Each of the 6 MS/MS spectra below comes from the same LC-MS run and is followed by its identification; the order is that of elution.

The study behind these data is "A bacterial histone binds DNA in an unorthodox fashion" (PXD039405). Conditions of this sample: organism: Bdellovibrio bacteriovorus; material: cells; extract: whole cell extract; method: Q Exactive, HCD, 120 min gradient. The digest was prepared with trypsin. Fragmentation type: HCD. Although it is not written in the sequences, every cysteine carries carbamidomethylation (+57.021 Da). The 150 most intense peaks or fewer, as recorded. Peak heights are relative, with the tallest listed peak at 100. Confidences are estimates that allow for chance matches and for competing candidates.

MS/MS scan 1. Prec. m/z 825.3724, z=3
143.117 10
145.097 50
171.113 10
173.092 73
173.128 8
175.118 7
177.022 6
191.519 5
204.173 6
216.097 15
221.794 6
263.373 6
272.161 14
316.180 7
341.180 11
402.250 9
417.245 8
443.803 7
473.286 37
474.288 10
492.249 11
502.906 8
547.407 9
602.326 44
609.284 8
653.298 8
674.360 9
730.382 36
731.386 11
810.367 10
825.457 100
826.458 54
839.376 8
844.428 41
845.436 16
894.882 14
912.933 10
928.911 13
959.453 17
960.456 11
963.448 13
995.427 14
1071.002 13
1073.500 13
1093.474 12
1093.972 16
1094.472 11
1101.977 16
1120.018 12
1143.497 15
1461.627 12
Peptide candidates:
1. TAVSLM[Oxidation]AHWDSDANDNGAEANLR - 99%
Explained peaks: 173.092 -> b2; 145.097 -> a2; 602.326 -> y5; 844.428 -> y8; 473.286 -> y4; 730.382 -> y7; 959.453 -> y9; 1101.977 -> y20²⁺; 845.436 -> y8 isotope; 1093.972 -> y20-NH3²⁺ isotope; 272.161 -> b3; 1073.500 -> y10; 1461.627 -> y14; 1093.474 -> y20-NH3²⁺; 1094.472 -> y20-NH3²⁺ 2nd isotope; 960.456 -> y9 isotope; 341.180 -> b4-H2O; 731.386 -> y7 isotope; 474.288 -> y4 isotope; 171.113 -> AV internal; 143.117 -> AV-CO internal; 402.250 -> y3; 175.118 -> y1

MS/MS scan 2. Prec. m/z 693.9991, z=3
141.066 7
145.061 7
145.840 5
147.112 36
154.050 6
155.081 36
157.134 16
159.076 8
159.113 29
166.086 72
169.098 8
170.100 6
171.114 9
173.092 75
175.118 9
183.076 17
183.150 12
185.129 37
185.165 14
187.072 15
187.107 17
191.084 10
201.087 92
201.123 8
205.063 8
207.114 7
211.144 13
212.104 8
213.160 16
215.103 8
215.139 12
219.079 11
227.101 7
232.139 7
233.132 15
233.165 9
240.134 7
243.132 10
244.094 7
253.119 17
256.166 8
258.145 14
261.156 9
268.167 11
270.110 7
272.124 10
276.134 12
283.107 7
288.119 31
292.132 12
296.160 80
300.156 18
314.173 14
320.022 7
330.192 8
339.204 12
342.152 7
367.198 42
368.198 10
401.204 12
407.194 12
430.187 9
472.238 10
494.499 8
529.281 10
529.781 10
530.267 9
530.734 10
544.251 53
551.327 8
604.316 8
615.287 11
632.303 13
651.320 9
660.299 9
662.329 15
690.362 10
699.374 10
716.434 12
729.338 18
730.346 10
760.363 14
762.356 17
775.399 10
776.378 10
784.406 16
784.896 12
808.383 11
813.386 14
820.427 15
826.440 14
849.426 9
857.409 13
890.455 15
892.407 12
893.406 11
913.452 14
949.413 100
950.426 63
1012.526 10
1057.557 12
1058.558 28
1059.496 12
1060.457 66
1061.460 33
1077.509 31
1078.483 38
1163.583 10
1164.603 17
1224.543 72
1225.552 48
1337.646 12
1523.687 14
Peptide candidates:
1. EALAATGELFQGYNAHMEK - 99%
Explained peaks: 949.413 -> y8; 201.087 -> b2; 296.160 -> b3-H2O; 173.092 -> a2; 1224.543 -> y10; 1060.457 -> y9-NH3; 544.251 -> y4; 1225.552 -> y10 isotope; 367.198 -> b4-H2O; 185.129 -> AL internal; 147.112 -> y1; 1061.460 -> y9-NH3 isotope; 288.119 -> TGE internal; 729.338 -> y6; 300.156 -> GEL internal; 762.356 -> y13²⁺; 183.076 -> b2-H2O; 157.134 -> AL-CO internal; 187.072 -> GE internal; 258.145 -> y2-H2O; 314.173 -> b3; 1523.687 -> y13; 401.204 -> TGEL internal; 892.407 -> y7; 276.134 -> FQ internal; 215.139 -> EL-CO internal; 1337.646 -> y11; 407.194 -> y3; 893.406 -> y7 isotope; 615.287 -> y5; 730.346 -> y6 isotope; 243.132 -> EL internal; 368.198 -> b4-H2O isotope; 530.734 -> y9-NH3²⁺; 660.299 -> y11-H2O²⁺; 159.076 -> TG internal; 256.166 -> ALA internal; 270.110 -> TGE-H2O internal; 141.066 -> TG-H2O internal

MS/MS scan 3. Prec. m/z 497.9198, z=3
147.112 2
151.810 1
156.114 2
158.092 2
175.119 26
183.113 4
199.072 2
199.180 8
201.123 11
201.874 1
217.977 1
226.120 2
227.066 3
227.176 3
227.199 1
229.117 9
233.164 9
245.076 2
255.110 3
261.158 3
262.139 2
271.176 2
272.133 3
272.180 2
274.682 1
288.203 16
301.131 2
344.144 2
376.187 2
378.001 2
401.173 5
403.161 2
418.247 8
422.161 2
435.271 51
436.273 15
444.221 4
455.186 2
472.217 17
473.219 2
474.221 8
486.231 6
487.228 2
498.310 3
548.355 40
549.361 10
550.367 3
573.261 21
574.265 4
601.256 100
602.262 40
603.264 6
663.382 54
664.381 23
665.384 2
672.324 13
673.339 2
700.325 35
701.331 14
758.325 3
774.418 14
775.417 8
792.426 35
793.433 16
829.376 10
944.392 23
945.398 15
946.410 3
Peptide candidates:
1. DREAEVEDLFLR - 99%
Explained peaks: 601.256 -> b5; 663.382 -> y5; 435.271 -> y3; 548.355 -> y4; 602.262 -> b5 isotope; 792.426 -> y6; 700.325 -> b6; 175.119 -> y1; 664.381 -> y5 isotope; 944.392 -> b8; 573.261 -> a5; 472.217 -> b4; 793.433 -> y6 isotope; 288.203 -> y2; 436.273 -> y3 isotope; 945.398 -> b8 isotope; 701.331 -> b6 isotope; 774.418 -> y6-H2O; 201.123 -> EV-CO internal; 829.376 -> b7; 549.361 -> y4 isotope; 229.117 -> EV internal; 233.164 -> LF-CO internal; 775.417 -> y6-H2O isotope; 418.247 -> y3-NH3; 603.264 -> b5 2nd isotope; 486.231 -> REAE internal; 401.173 -> b3; 444.221 -> a4; 574.265 -> a5 isotope; 272.133 -> b2; 255.110 -> b2-NH3; 550.367 -> y4 2nd isotope; 227.066 -> ED-H2O internal; 261.158 -> LF internal; 271.176 -> y2-NH3; 665.384 -> y5 2nd isotope; 344.144 -> VED internal; 455.186 -> b4-NH3; 473.219 -> b4 isotope; 158.092 -> y1-NH3; 245.076 -> ED internal; 301.131 -> b5²⁺; 376.187 -> DLF internal; 274.682 -> y4²⁺

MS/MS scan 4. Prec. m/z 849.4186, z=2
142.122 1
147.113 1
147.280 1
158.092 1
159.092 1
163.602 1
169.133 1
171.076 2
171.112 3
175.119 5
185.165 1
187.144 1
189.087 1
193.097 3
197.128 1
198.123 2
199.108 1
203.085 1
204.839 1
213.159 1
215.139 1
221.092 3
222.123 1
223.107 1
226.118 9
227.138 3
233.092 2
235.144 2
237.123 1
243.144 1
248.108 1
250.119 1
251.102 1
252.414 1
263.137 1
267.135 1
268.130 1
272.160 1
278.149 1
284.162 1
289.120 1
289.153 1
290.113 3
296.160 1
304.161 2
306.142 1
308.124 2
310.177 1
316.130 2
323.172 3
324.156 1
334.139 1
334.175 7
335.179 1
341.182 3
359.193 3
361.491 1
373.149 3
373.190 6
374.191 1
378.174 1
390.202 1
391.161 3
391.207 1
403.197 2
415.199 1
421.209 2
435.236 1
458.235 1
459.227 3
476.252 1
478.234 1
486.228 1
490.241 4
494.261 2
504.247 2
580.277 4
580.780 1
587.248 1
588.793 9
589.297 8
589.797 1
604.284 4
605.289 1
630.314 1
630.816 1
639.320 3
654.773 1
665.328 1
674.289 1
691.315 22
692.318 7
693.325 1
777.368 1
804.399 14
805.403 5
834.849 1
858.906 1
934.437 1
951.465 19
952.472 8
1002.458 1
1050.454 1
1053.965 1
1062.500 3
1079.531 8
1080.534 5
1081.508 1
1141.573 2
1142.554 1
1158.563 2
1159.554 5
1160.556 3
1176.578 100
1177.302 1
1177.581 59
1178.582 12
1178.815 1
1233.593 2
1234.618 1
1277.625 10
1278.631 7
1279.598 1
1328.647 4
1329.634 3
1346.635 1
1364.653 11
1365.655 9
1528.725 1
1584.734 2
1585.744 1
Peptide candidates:
1. LGYSTPQFISNWER - 99%
Explained peaks: 1176.578 -> y9; 1177.581 -> y9 isotope; 691.315 -> y5; 951.465 -> y7; 804.399 -> y6; 1178.582 -> y9 2nd isotope; 1364.653 -> y11; 1277.625 -> y10; 588.793 -> y9²⁺; 1365.655 -> y11 isotope; 226.118 -> PQ internal; 952.472 -> y7 isotope; 1079.531 -> y8; 589.297 -> y9²⁺ isotope; 1278.631 -> y10 isotope; 692.318 -> y5 isotope; 334.175 -> b3; 805.403 -> y6 isotope; 1159.554 -> y9-NH3; 175.119 -> y1; 1080.534 -> y8 isotope; 580.277 -> y9-NH3²⁺; 604.284 -> y4; 490.241 -> y3; 221.092 -> GY internal; 1062.500 -> y8-NH3; 1160.556 -> y9-NH3 isotope; 193.097 -> GY-CO internal; 171.112 -> b2; 290.113 -> GYS-H2O internal; 639.320 -> y10²⁺; 1584.734 -> y13; 304.161 -> y2; 1158.563 -> y9-H2O; 403.197 -> b4-H2O; 233.092 -> YS-H2O internal; 316.130 -> WE internal; 198.123 -> PQ-CO internal; 504.247 -> b5-H2O; 308.124 -> GYS internal; 171.076 -> ST-H2O internal; 421.209 -> b4; 580.780 -> y9-NH3²⁺ isotope; 251.102 -> YS internal; 674.289 -> y5-NH3; 476.252 -> QFIS internal; 1585.744 -> y13 isotope; 693.325 -> y5 2nd isotope; 630.816 -> y10-H2O²⁺ isotope; 335.179 -> b3 isotope; 630.314 -> y10-H2O²⁺; 934.437 -> y7-NH3; 159.092 -> Imm-W; 589.797 -> y9²⁺ 2nd isotope; 1346.635 -> y11-H2O; 605.289 -> y4 isotope; 199.108 -> TP internal; 189.087 -> ST internal; 223.107 -> YS-CO internal; 158.092 -> y1-NH3

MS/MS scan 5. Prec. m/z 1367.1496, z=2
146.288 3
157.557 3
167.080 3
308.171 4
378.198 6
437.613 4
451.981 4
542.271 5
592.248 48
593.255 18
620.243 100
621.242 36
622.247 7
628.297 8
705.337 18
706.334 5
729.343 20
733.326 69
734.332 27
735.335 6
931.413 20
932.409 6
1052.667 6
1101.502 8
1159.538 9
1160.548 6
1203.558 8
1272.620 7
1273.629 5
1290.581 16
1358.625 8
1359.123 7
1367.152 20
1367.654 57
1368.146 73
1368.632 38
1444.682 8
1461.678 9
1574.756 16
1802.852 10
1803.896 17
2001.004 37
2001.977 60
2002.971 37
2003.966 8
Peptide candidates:
1. [Gln->pyro-Glu]-QAQDGHLPTLDLTASTGISDTSYSGSK - 90%
Explained peaks: 620.243 -> b6; 1368.146 -> precursor²⁺ 2nd isotope; 733.326 -> b7; 1367.654 -> precursor²⁺ isotope; 592.248 -> a6; 621.242 -> b6 isotope; 734.332 -> b7 isotope; 931.413 -> b9; 1367.152 -> precursor²⁺; 729.343 -> y7; 593.255 -> a6 isotope; 1574.756 -> y16; 1802.852 -> y18; 1461.678 -> y15; 1159.538 -> b11; 628.297 -> y6; 1444.682 -> b14; 1203.558 -> y24-NH3²⁺; 1101.502 -> y11; 1358.625 -> precursor-NH3²⁺; 1359.123 -> precursor-NH3²⁺ isotope; 1272.620 -> b12; 622.247 -> b6 2nd isotope; 932.409 -> b9 isotope; 1160.548 -> b11 isotope; 378.198 -> y4; 735.335 -> b7 2nd isotope; 1273.629 -> b12 isotope; 308.171 -> GHL internal

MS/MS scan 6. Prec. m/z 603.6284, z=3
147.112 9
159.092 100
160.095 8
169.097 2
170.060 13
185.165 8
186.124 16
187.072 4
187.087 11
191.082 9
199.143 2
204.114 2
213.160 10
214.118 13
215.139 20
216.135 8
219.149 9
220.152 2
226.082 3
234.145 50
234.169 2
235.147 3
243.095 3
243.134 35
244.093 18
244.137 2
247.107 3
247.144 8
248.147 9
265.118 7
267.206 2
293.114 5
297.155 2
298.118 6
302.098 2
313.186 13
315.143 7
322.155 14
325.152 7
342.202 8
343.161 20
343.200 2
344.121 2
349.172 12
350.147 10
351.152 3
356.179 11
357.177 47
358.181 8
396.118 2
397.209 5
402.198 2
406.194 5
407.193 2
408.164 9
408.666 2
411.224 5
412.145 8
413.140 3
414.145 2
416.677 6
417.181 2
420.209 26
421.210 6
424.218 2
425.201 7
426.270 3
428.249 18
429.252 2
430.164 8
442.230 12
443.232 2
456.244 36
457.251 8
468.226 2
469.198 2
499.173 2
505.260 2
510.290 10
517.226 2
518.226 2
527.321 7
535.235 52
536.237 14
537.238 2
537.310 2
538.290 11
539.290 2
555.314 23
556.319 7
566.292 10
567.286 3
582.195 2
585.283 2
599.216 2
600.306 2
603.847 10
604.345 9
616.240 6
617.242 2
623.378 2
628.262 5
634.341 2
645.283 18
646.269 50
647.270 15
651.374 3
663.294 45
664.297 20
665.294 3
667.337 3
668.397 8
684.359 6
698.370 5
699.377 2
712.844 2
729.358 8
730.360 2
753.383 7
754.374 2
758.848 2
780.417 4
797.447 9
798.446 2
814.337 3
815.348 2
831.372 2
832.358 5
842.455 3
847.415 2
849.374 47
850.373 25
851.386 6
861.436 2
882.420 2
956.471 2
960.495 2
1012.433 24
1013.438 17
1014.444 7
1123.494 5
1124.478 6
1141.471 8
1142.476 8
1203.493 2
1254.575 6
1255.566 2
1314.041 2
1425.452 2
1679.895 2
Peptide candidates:
1. IENVVLEYWQDADSK - 99%
Explained peaks: 159.092 -> Imm-W; 535.235 -> y5; 646.269 -> y6-NH3; 234.145 -> y2; 849.374 -> y7; 357.177 -> b3; 663.294 -> y6; 456.244 -> b4; 243.134 -> b2; 420.209 -> y4; 850.373 -> y7 isotope; 1012.433 -> y8; 555.314 -> b5; 215.139 -> a2; 664.297 -> y6 isotope; 343.161 -> ENV internal; 244.093 -> EN internal; 645.283 -> y6-H2O; 428.249 -> a4; 1013.438 -> y8 isotope; 186.124 -> NV-CO internal; 647.270 -> y6-NH3 isotope; 536.237 -> y5 isotope; 313.186 -> NVV internal; 214.118 -> NV internal; 349.172 -> y3; 442.230 -> ENVV internal; 538.290 -> b5-NH3; 213.160 -> VL internal; 147.112 -> y1; 797.447 -> b7; 1141.471 -> y9; 1142.476 -> y9 isotope; 358.181 -> b3 isotope; 160.095 -> Imm-W isotope; 216.135 -> y2-H2O; 668.397 -> b6; 185.165 -> VL-CO internal; 457.251 -> b4 isotope; 342.202 -> VLE internal; 527.321 -> a5; 1014.444 -> y8 2nd isotope; 265.118 -> EY-CO internal; 556.319 -> b5 isotope; 325.152 -> ENV-H2O internal; 315.143 -> WQ internal; 416.677 -> y7-NH3²⁺; 421.210 -> y4 isotope; 1254.575 -> y10; 293.114 -> EY internal; 406.194 -> LEY internal; 780.417 -> b7-NH3; 187.072 -> DA internal; 235.147 -> y2 isotope; 665.294 -> y6 2nd isotope; 651.374 -> b6-NH3; 226.082 -> EN-H2O internal; 426.270 -> NVVL internal; 417.181 -> y7-NH3²⁺ isotope; 429.252 -> a4 isotope; 244.137 -> b2 isotope; 402.198 -> y4-H2O; 831.372 -> y7-H2O; 199.143 -> VV internal; 960.495 -> b8; 537.310 -> b5-H2O; 798.446 -> b7 isotope; 517.226 -> y5-H2O; 443.232 -> ENVV internal isotope; 537.238 -> y5 2nd isotope; 539.290 -> b5-NH3 isotope; 302.098 -> DAD internal